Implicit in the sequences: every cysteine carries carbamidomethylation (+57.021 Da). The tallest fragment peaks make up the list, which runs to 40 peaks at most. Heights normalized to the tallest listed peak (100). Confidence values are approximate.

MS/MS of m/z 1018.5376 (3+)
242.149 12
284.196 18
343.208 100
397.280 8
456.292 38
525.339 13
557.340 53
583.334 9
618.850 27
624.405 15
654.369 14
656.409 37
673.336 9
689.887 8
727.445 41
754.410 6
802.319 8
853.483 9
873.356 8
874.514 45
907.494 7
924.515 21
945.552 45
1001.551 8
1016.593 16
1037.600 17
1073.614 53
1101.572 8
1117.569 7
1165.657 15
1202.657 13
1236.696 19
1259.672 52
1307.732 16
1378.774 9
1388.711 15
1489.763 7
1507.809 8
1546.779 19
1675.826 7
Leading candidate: LAVLQVNDALQAAAEGTEGEGAAFAVTLPAR
Certainty: near certain, 99%
Elemental formula: C133H217N37O45
Calculated mass: 3052.5829 Da
Share of listed intensity explained: 87%
Backbone bonds with an ion: 25 of 30
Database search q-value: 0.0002
Precursor neutral mass: 3052.591 Da
Order not fixed by the main ion series: L1-V3, N7-D8, P29-R31
Identified fragments: [(242.149, "internal LQ"), (284.196, "b3"), (343.208, "y3"), (397.280, "b4"), (456.292, "y4"), (525.339, "b5"), (557.340, "y5"), (624.405, "b6"), (656.409, "y6"), (727.445, "y7"), (853.483, "b8"), (874.514, "y8"), (907.494, "b9-NH3"), (924.515, "b9"), (945.552, "y9"), (1016.593, "y10"), (1037.600, "b10"), (1073.614, "y11"), (1165.657, "b11"), (1202.657, "y12"), (1236.696, "b12"), (1259.672, "y13"), (1307.732, "b13"), (1378.774, "b14"), (1388.711, "y14"), (1489.763, "y15"), (1507.809, "b15"), (1546.779, "y16"), (1675.826, "y17")]

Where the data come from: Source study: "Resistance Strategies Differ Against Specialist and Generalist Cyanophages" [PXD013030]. Sample details: organism: Synechococcus; treatment: uninfected. The digestion used trypsin. How were the spectra acquired? On Q Exactive, using HCD.